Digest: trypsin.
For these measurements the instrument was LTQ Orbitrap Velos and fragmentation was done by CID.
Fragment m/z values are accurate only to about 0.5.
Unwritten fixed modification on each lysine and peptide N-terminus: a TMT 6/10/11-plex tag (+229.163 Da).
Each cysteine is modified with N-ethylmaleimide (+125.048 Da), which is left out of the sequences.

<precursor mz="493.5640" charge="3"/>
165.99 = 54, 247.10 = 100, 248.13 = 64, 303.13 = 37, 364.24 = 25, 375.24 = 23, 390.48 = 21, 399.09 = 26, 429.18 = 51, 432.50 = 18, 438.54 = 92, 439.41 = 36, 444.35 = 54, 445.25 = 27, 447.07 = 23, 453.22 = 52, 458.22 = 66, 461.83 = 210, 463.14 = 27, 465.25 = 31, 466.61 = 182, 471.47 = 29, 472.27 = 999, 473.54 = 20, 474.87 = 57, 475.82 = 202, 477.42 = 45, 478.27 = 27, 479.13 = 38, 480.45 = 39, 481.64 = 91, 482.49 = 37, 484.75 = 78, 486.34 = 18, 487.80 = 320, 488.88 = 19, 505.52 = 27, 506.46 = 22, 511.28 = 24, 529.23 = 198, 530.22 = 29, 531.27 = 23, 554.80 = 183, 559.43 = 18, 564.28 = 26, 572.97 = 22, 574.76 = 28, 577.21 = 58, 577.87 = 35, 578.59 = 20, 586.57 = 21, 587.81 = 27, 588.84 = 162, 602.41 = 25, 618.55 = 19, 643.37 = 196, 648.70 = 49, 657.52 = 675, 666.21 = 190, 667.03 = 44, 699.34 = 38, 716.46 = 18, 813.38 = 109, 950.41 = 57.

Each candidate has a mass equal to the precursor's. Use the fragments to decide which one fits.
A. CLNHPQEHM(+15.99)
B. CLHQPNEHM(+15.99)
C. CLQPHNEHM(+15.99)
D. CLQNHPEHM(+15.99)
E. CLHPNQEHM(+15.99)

Option D, CLQNHPEHM(+15.99).

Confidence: 99%
Peak assignments:
165.99 y(1)
303.13 y(2)
438.54 b(8)³⁺
458.22 b(1)
466.61 b(5)-H2O²⁺
475.82 b(5)²⁺
487.80 prec-H2O³⁺
529.23 y(4)
530.22 y(4) 13C
588.84 b(7)²⁺
657.52 b(8)²⁺
666.21 y(5)
667.03 y(5) 13C
699.34 b(3)
813.38 b(4)
950.41 b(5)